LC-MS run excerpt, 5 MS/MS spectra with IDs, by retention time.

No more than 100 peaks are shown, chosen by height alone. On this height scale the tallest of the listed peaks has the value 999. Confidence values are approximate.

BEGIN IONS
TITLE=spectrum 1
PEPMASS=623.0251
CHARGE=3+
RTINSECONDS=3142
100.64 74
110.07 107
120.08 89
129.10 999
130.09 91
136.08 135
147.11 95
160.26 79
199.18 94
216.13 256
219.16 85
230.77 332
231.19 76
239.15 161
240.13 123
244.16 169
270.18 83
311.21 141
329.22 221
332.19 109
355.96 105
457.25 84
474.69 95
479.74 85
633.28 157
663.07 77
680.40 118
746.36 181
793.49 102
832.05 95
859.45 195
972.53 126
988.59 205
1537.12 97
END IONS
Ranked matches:
  SKLPAGKNVLLLGEDGAGK (confidence 90%)
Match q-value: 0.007
From protein: Cytoplasmic dynein 1 light intermediate chain 1 (DYNC1LI1, Q9Y6G9)
Location: 62-80
Observed mass: 1866.053 Da
Assigned peaks:
mz,ion
147.11,y1
332.19,y4
633.28,y7
746.36,y8
859.45,y9
972.53,y10
216.13,b2
329.22,b3
129.10,y1-H2O
130.09,y1-NH3
311.21,b3-H2O

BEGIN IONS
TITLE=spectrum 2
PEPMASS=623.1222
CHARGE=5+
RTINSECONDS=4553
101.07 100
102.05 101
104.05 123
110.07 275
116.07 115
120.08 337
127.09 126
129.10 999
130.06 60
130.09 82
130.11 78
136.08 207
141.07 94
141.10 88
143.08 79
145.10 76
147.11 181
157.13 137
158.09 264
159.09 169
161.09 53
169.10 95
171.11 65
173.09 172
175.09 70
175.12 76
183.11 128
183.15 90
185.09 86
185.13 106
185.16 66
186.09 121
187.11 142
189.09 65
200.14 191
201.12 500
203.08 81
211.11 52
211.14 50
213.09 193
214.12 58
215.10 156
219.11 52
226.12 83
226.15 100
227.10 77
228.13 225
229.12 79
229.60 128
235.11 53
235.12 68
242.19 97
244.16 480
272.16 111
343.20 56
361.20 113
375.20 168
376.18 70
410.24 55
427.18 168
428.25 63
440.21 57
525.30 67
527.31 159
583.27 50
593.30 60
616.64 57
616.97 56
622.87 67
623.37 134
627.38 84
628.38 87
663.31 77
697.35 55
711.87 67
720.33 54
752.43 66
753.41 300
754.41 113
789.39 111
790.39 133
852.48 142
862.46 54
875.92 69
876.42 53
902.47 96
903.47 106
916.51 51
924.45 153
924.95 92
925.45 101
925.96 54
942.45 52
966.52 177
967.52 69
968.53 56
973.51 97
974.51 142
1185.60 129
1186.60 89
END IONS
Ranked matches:
  VDIKAPEVNLNAPDVDVHGPDWNLKMPK (confidence 99%)
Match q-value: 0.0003
From protein: Neuroblast differentiation-associated protein AHNAK (AHNAK, Q09666)
Location: 3449-3476
Observed mass: 3110.575 Da
Assigned peaks:
mz,ion
147.11,y1
244.16,y2
375.20,y3
916.51,y7
1185.60,y10
593.30,y10²⁺
875.92,y15²⁺
924.45,y16²⁺
616.64,y16³⁺
215.10,b2
527.31,b5
753.41,b7
852.48,b8
966.52,b9
129.10,y1-H2O
130.09,y1-NH3
226.15,y2-H2O
187.11,a2
427.18,int PDVD
428.25,int DIKA
440.21,int PEVN
663.31,int PDVDVH
102.05,imm. E
104.05,imm. M
110.07,imm. H
159.09,imm. W
130.11,y1-H2O+i
616.97,y16³⁺+i
754.41,b7+i
876.42,y15²⁺+i
924.95,y16²⁺+i
925.45,y16²⁺+2i
925.96,y16²⁺+3i
967.52,b9+i
968.53,b9+2i
1186.60,y10+i

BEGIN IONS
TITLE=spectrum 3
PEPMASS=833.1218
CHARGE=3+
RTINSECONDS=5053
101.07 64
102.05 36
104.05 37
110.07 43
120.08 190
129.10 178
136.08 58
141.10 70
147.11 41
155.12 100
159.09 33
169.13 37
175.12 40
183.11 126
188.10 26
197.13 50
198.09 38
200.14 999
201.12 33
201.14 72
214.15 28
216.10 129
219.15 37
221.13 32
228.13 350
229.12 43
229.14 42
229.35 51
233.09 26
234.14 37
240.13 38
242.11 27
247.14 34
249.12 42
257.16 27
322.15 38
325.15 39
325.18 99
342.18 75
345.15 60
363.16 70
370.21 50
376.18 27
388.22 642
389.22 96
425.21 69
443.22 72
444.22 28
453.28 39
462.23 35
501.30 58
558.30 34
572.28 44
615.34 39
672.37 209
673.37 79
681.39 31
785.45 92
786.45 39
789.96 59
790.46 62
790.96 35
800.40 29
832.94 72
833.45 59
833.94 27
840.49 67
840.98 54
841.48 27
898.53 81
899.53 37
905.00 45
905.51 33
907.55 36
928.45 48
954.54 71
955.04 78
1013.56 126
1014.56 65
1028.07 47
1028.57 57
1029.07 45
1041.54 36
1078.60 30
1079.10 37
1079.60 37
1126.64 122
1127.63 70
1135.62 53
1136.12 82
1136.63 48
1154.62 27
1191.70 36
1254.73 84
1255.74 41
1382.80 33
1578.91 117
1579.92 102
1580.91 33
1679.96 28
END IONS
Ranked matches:
  NINTFVETPVQKLDLLGNLPGSK (confidence 99%)
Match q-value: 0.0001
From protein: Proliferation marker protein Ki-67 (MKI67, P46013)
Location: 2399-2421
Observed mass: 2496.344 Da
Assigned peaks:
mz,ion
147.11,y1
234.14,y2
388.22,y4
501.30,y5
615.34,y6
672.37,y7
785.45,y8
898.53,y9
1013.56,y10
1126.64,y11
1254.73,y12
1382.80,y13
1578.91,y15
789.96,y15²⁺
1679.96,y16
840.49,y16²⁺
905.00,y17²⁺
954.54,y18²⁺
1028.07,y19²⁺
1078.60,y20²⁺
1135.62,y21²⁺
228.13,b2
342.18,b3
443.22,b4
129.10,y1-H2O
370.21,y4-H2O
325.15,b3-NH3
425.21,b4-H2O
572.28,b5-H2O
200.14,a2
169.13,int PV-CO
188.10,int NT-CO
197.13,int PV
198.09,int NT-H2O
201.12,int VE-CO
216.10,int NT
219.15,int FV-CO
221.13,int TF-CO
229.12,int VE
242.11,int PGS
247.14,int FV
249.12,int TF
257.16,int QK
325.18,int PVQ
345.15,int NTF-H2O
363.16,int NTF
376.18,int FVE
453.28,int PVQK
462.23,int NTFV
681.39,int PVQKLD
101.07,imm. Q
102.05,imm. E
120.08,imm. F
201.14,a2+i
229.14,b2+i
389.22,y4+i
444.22,b4+i
673.37,y7+i
786.45,y8+i
790.46,y15²⁺+i
790.96,y15²⁺+2i
840.98,y16²⁺+i
841.48,y16²⁺+2i
899.53,y9+i
905.51,y17²⁺+i
955.04,y18²⁺+i
1014.56,y10+i
1028.57,y19²⁺+i
1029.07,y19²⁺+2i
1079.10,y20²⁺+i
1079.60,y20²⁺+2i
1127.63,y11+i
1136.12,y21²⁺+i
1136.63,y21²⁺+2i
1255.74,y12+i
1579.92,y15+i
1580.91,y15+2i

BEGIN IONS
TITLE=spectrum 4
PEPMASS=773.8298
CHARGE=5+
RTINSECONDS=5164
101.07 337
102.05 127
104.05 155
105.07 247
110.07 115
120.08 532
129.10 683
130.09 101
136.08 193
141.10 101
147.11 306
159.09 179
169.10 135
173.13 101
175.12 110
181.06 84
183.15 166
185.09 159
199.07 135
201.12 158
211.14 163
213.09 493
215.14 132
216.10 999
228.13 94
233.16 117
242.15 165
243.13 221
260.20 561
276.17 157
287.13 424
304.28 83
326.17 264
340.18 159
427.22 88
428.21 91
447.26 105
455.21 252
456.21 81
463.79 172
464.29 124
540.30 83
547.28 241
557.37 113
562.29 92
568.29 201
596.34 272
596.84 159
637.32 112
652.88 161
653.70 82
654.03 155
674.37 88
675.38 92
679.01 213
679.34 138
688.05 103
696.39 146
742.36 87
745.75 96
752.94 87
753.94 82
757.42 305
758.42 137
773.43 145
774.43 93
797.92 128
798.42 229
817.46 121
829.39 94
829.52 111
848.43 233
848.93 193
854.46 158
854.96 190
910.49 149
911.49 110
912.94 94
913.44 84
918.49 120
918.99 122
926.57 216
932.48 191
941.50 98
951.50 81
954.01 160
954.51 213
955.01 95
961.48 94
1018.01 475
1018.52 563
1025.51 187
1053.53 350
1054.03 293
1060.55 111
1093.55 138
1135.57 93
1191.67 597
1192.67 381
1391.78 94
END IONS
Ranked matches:
  FKAEAPLPSPKLEGELQAPDLELSLPAIHVEGLDIK (confidence 90%)
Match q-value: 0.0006
From protein: Neuroblast differentiation-associated protein AHNAK (AHNAK, Q09666)
Location: 5102-5137
Observed mass: 3864.113 Da
Assigned peaks:
mz,ion
147.11,y1
260.20,y2
674.37,y6
910.49,y8
1191.67,y11
596.34,y11²⁺
652.88,y12²⁺
1391.78,y13
696.39,y13²⁺
752.94,y14²⁺
817.46,y15²⁺
653.70,y18³⁺
276.17,b2
547.28,b5
757.42,b7
941.50,b9
797.92,b15²⁺
918.49,b17²⁺
954.01,b18²⁺
129.10,y1-H2O
130.09,y1-NH3
326.17,int PDL
428.21,int GELQ
455.21,int PDLE
568.29,int PDLEL
101.07,imm. Q
102.05,imm. E
110.07,imm. H
120.08,imm. F
456.21,int PDLE+i
596.84,y11²⁺+i
654.03,y18³⁺+i
758.42,b7+i
798.42,b15²⁺+i
911.49,y8+i
918.99,b17²⁺+i
954.51,b18²⁺+i
955.01,b18²⁺+2i
1192.67,y11+i

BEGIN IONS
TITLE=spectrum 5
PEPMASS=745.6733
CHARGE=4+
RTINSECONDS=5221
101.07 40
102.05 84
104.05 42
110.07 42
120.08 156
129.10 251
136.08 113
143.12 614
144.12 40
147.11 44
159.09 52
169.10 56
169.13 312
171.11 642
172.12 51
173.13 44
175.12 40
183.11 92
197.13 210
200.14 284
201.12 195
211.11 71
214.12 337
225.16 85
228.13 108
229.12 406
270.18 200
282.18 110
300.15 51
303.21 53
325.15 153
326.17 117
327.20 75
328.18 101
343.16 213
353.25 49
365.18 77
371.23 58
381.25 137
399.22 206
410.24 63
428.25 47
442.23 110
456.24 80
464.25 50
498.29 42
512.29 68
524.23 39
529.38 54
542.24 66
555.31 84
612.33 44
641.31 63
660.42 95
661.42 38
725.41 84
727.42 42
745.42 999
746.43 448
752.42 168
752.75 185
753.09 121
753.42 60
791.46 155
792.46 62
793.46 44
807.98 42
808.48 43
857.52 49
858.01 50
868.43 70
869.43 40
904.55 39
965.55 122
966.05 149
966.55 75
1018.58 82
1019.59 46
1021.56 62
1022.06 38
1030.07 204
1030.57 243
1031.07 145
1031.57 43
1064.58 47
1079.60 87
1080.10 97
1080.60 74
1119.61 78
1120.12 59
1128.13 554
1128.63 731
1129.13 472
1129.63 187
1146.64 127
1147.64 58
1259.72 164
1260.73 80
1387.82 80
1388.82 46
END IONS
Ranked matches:
  AVVEVNIPVESEVNLKLQNIMMLLRK (confidence 99%)
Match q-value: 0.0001
From protein: Lymphoid-specific helicase (HELLS, Q9NRZ9)
Location: 544-569
Observed mass: 2978.664 Da
Assigned peaks:
mz,ion
147.11,y1
303.21,y2
529.38,y4
660.42,y5
791.46,y6
904.55,y7
1018.58,y8
1146.64,y9
1259.72,y10
1387.82,y11
807.98,y13²⁺
857.52,y14²⁺
965.55,y16²⁺
1030.07,y17²⁺
1079.60,y18²⁺
1128.13,y19²⁺
752.42,y19³⁺
171.11,b2
270.18,b3
399.22,b4
498.29,b5
612.33,b6
725.41,b7
129.10,y1-H2O
200.14,y3-NH3²⁺
1021.56,y17-NH3²⁺
143.12,a2
371.23,a4
169.13,int PV-CO
197.13,int PV
201.12,int VE-CO
211.11,int VE-H2O
214.12,int VN
228.13,int NI
229.12,int VE
325.15,int EVN-H2O
326.17,int PVE
327.20,int VNI
328.18,int VVE
343.16,int EVN
442.23,int VEVN
456.24,int EVNI
542.24,int PVESE
641.31,int PVESEV
101.07,imm. Q
102.05,imm. E
104.05,imm. M
144.12,a2+i
172.12,b2+i
661.42,y5+i
752.75,y19³⁺+i
753.09,y19³⁺+2i
753.42,y19³⁺+3i
792.46,y6+i
793.46,y6+2i
808.48,y13²⁺+i
858.01,y14²⁺+i
966.05,y16²⁺+i
966.55,y16²⁺+2i
1019.59,y8+i
1022.06,y17-NH3²⁺+i
1030.57,y17²⁺+i
1031.07,y17²⁺+2i
1031.57,y17²⁺+3i
1080.10,y18²⁺+i
1080.60,y18²⁺+2i
1128.63,y19²⁺+i
1129.13,y19²⁺+2i
1129.63,y19²⁺+3i
1147.64,y9+i
1260.73,y10+i
1388.82,y11+i

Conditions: The sample comes from Homo sapiens. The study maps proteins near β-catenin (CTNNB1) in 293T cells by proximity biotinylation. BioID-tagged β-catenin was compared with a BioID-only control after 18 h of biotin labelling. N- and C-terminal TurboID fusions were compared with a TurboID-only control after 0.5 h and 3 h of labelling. Recorded for this sample: strain: HEK293T; material: cells, streptavidin pull-down of biotinylated proteins; treatment: biotin; dose: 500 µM biotin; time: 3 h biotin labelling; medium: DMEM with 10% fetal bovine serum. The digesting enzyme was trypsin. Fragment spectra were generated by HCD and measured on LTQ Orbitrap Velos.